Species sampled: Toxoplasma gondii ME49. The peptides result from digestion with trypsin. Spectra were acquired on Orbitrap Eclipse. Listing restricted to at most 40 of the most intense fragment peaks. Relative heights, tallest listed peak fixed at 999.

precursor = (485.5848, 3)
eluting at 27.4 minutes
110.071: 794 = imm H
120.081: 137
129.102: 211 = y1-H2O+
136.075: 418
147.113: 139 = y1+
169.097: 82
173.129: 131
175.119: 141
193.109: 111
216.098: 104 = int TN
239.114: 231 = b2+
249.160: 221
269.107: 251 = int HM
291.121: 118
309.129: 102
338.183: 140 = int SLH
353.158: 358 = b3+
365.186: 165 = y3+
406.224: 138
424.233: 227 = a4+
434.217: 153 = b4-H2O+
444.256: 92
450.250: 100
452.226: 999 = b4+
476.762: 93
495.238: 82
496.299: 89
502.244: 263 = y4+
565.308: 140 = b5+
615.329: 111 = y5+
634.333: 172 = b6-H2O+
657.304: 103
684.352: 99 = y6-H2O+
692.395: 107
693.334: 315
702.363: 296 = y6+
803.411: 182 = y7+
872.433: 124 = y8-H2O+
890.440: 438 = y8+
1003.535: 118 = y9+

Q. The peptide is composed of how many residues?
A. Residue count: 13.

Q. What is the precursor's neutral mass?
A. The value is 1453.733 Da, the product of (m/z − 1.00728) and 3.

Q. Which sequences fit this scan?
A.
* HTNVLSTSLHMSK, probability 99%